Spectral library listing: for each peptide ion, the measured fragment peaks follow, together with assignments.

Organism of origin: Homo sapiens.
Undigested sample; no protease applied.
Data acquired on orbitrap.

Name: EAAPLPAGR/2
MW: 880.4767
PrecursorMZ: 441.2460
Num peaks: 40
102.056 26 a1
112.088 19 Imm-R-NH3
116.071 22
120.081 29
127.087 29
129.103 59
155.082 75
169.098 28 internal-AP
173.092 71 a2
175.120 81 y1
183.078 59 b2-H2O
183.150 171 internal-PL-CO
187.072 24
187.108 27
201.087 145 b2
211.144 106 internal-PL
213.124 33
226.119 49 internal-PAG
254.115 33 b3-H2O
272.124 24 b3
282.182 21 internal-APL
284.125 27
303.178 27 y3
323.173 24
351.166 84 b4-H2O
360.730 38
383.204 39 y4-NH3
383.885 538
384.219 70
400.231 896 y4
413.169 31
424.757 23
433.765 67
489.281 29
498.287 121
513.317 108 y5
526.797 786
610.368 999 y6
681.405 151 y7
737.475 505
Certainty: confident

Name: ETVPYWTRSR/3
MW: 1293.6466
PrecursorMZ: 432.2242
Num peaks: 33
102.056 12 a1
120.081 40
129.103 20
130.086 10
140.071 12
143.118 45
147.113 11
175.120 13 y1
185.092 15
195.077 13
197.129 26 internal-VP
213.088 25 b2-H2O
215.141 15
233.129 34
266.150 10
426.581 17
428.264 19
474.247 10 y7-H2O++
499.298 23
502.272 14 y4-NH3
527.310 28
594.340 29
596.352 388
688.355 31 y5-NH3
693.406 730
705.376 78 y5
781.360 23
851.419 18 y6-NH3
868.445 205 y6
888.530 17
948.479 47 y7-NH3
965.496 999 y7
1064.568 95 y8
Certainty: confident